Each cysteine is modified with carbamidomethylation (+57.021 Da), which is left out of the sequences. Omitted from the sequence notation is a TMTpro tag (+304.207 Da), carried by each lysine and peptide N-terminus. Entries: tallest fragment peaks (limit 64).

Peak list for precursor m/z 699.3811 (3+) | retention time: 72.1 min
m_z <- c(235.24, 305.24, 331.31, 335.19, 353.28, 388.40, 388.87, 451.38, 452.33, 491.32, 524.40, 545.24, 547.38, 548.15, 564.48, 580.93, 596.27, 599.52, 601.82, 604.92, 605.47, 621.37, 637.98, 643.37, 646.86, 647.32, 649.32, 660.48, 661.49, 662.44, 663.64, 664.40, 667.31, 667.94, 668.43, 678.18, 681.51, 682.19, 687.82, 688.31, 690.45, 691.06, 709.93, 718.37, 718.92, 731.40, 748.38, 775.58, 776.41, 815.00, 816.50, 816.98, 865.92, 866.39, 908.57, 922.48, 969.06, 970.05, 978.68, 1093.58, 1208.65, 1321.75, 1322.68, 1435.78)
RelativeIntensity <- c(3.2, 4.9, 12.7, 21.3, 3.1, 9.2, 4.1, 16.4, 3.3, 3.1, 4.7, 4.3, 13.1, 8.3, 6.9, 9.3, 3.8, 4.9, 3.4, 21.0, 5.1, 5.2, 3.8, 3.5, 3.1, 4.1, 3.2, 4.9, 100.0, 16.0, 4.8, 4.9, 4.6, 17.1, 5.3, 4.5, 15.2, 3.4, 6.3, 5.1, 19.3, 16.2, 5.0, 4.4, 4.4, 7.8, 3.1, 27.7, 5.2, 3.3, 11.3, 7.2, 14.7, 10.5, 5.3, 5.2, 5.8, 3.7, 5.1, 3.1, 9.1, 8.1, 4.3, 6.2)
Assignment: AGDISCNADINPLK [99%]
Elemental formula: C77[13C]14H152N20[15N]4O29S
Calculated monoisotopic mass: 2095.1229 Da
Precursor mass error: -0.7 ppm
Source protein: Integrin alpha-2 (ITGA2, P17301)
Protein positions: 1014-1027
Species: Homo sapiens
Precursor neutral mass: 2095.121 Da
Residues whose order the peaks leave open: A1-S5, N7-A8, N11-P12
Explained peaks: 661.49 y3 or b4 | 775.58 y4 | 604.92 b9++ | 451.38 y1 | 547.38 b8++ | 331.31 y3++ or b4++ | 388.40 y4++ | 1208.65 b9 | 1321.75 b10 | 564.48 y2 | 908.57 b6 | 776.41 y4 iso1 | 1322.68 b10 iso1 | 452.33 y1 iso1 | 1093.58 b8 | 748.38 b5

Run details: Species sampled: Homo sapiens. Recorded for this sample: material: cultured cells; extract: OOPS interface (RNA-bound proteins); mixed conditions: mesothelioma patient-derived cell lines 7T, 8T, 13T and healthy primary control cells. Digestion enzyme: trypsin. Instrument: Orbitrap Fusion Lumos (fragmentation by CID). MS2 resolution: low (0.5 m/z tolerance).